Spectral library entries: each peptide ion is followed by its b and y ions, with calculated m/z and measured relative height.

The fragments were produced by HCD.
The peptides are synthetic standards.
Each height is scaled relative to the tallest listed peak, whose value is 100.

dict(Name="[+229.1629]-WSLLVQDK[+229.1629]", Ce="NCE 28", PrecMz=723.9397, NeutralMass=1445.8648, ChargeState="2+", peaks={1071.604: (14, "b7"), 1031.630: (11, "y7"), 956.577: (4, "b6"), 944.598: (4, "y6"), 831.514: (10, "y5"), 828.518: (11, "b5"), 729.450: (18, "b4"), 718.430: (17, "y4"), 619.361: (26, "y3"), 616.366: (21, "b3"), 503.282: (16, "b2"), 491.303: (14, "y2"), 416.250: (38, "b1"), 376.276: (100, "y1")})

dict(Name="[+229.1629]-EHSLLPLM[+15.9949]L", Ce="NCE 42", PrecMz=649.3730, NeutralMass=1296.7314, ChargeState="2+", peaks={1019.609: (2, "b7"), 906.525: (3, "b6"), 809.472: (48, "b5"), 696.388: (80, "b4"), 583.304: (100, "b3"), 496.272: (37, "b2"), 489.274: (11, "y4"), 453.766: (3, "b6++"), 405.240: (17, "b5++"), 392.221: (5, "y3"), 359.213: (29, "b1"), 348.698: (29, "b4++"), 279.137: (45, "y2"), 132.102: (1, "y1")})

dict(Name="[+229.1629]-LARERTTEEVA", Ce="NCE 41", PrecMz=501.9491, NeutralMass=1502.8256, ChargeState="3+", peaks={707.896: (5, "b10++"), 658.362: (100, "b9++"), 593.841: (41, "b8++"), 581.297: (5, "y10++"), 529.319: (3, "b7++"), 428.272: (5, "b5++"), 414.291: (3, "b2"), 350.221: (5, "b4++"), 343.254: (5, "b1"), 285.700: (10, "b3++"), 189.123: (15, "y2")})

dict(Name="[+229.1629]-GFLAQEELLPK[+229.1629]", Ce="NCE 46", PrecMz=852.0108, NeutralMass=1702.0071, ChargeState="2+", peaks={1117.609: (5, "b8"), 1004.525: (32, "b7"), 875.482: (39, "b6"), 746.440: (36, "b5"), 699.497: (1, "y4"), 618.381: (52, "b4"), 586.413: (7, "y3"), 547.344: (74, "b3"), 473.328: (100, "y2"), 434.260: (96, "b2"), 376.276: (35, "y1"), 287.192: (61, "b1")})

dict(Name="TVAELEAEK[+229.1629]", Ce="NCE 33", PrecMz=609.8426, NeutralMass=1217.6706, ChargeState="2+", peaks={1018.562: (38, "y7"), 947.525: (21, "y6"), 818.482: (48, "y5"), 705.398: (100, "y4"), 576.355: (99, "y3"), 514.287: (3, "b5"), 505.318: (54, "y2"), 401.203: (25, "b4"), 376.276: (49, "y1"), 272.160: (27, "b3"), 201.123: (50, "b2")})

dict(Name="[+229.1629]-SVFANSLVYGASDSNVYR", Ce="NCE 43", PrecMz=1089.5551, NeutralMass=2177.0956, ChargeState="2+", peaks={1430.691: (3, "y13"), 1343.659: (3, "y12"), 1230.575: (4, "y11"), 1131.506: (7, "y10"), 1047.604: (7, "b8"), 968.443: (9, "y9"), 948.535: (13, "b7"), 840.385: (3, "y7"), 835.451: (28, "b6"), 753.353: (2, "y6"), 748.419: (23, "b5"), 638.326: (71, "y5"), 634.376: (28, "b4"), 563.339: (40, "b3"), 551.294: (6, "y4"), 437.251: (6, "y3"), 416.271: (58, "b2"), 338.182: (9, "y2"), 317.202: (100, "b1"), 175.119: (36, "y1")})

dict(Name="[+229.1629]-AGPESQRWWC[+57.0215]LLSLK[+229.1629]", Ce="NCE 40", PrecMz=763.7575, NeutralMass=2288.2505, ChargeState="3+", peaks={1334.749: (8, "y8"), 1327.674: (4, "b9"), 1148.670: (16, "y7"), 995.033: (18, "y14++"), 966.522: (14, "y13++"), 962.591: (29, "y6"), 957.498: (4, "b14++"), 955.516: (8, "b7"), 900.956: (17, "b13++"), 857.440: (14, "b12++"), 853.474: (18, "y11++"), 809.958: (2, "y10++"), 802.560: (23, "y5"), 800.898: (17, "b11++"), 799.415: (16, "b6"), 744.356: (20, "b10++"), 689.476: (40, "y4"), 671.356: (13, "b5"), 664.341: (6, "b9++"), 584.324: (39, "b4"), 576.392: (72, "y3"), 571.301: (2, "b8++"), 489.360: (36, "y2"), 478.262: (22, "b7++"), 455.282: (2, "b3"), 376.276: (100, "y1"), 358.229: (24, "b2"), 301.207: (46, "b1")})

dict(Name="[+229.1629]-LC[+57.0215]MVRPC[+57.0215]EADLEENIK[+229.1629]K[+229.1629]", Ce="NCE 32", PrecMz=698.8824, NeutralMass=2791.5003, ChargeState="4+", peaks={952.514: (50, "y12++"), 852.409: (25, "b12++"), 817.425: (25, "y16+++"), 759.451: (25, "y9++"), 731.346: (100, "b10++"), 666.419: (100, "y7++"), 634.325: (25, "b3"), 545.355: (50, "y5++"), 480.834: (50, "y4++"), 445.251: (50, "b5++"), 376.276: (50, "y1"), 343.254: (25, "b1")})

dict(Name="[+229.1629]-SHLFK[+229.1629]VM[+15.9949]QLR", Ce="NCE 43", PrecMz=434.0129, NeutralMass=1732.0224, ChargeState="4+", peaks={714.414: (1, "b4"), 567.345: (12, "b3"), 563.297: (2, "y4"), 536.339: (4, "b5++"), 510.315: (1, "y6++"), 454.261: (100, "b2"), 427.263: (7, "y8+++"), 416.262: (8, "y3"), 390.918: (1, "b6+++"), 357.895: (9, "b5+++"), 357.710: (2, "b4++"), 317.202: (50, "b1"), 288.203: (6, "y2"), 284.176: (9, "b3++"), 227.634: (21, "b2++"), 175.119: (24, "y1")})